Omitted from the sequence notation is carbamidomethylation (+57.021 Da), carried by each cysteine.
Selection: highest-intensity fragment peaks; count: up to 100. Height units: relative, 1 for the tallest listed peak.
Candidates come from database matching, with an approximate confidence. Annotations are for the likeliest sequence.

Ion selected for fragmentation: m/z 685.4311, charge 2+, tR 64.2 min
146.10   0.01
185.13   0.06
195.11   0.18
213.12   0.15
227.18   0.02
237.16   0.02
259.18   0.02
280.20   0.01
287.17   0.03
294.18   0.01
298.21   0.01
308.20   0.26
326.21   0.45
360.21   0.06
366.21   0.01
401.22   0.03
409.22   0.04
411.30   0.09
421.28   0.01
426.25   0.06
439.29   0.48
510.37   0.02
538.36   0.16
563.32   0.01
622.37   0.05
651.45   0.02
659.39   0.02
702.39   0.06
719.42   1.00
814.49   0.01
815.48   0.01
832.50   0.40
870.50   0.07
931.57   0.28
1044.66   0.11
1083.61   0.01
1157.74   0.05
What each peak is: 426.25 y4+, 622.37 y6+ +PV, 719.42 y7+ +P, 360.21 y7++, 832.50 y8+ +L, 931.57 y9+ +V, 1044.66 y10+ +L, 1157.74 y11+ +L, 213.12 b2+ +(+26.02)-VS, 326.21 b3+ +L, 439.29 b4+ +L, 538.36 b5+ +V, 651.45 b6+ +L, 409.22 y4-NH3+, 702.39 y7-NH3+, 815.48 y8-NH3+, 195.11 b2-H2O+, 308.20 b3-H2O+, 421.28 b4-H2O+, 185.13 a2+, 298.21 a3+, 411.30 a4+, 510.37 a5+, 227.18 internal LL, 294.18 internal PPV
Proposed peptide: (+26.02)-VSLLVLPPVPGPR
Conf.: 85%
Runners-up: other, 15%
Cleavages seen: 7 of 12
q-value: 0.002
Protein: Trem-like transcript 1 protein (Treml1, Q8K558)
Residues: 119-131
Precursor neutral mass: 1368.848 Da
Residues the ladder does not order: V1-S2, P8-V9, P10-R13

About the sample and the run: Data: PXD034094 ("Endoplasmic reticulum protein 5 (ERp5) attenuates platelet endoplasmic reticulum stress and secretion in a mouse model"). The sample derives from Mus musculus. The sample: genotype: wild type; material: platelet releasate; treatment: thrombin 0.5 U/ml; time: 5 min; sex: male. Proteolytic enzyme: trypsin. The peptide ions were fragmented by HCD; the mass spectrometer was Q Exactive HF.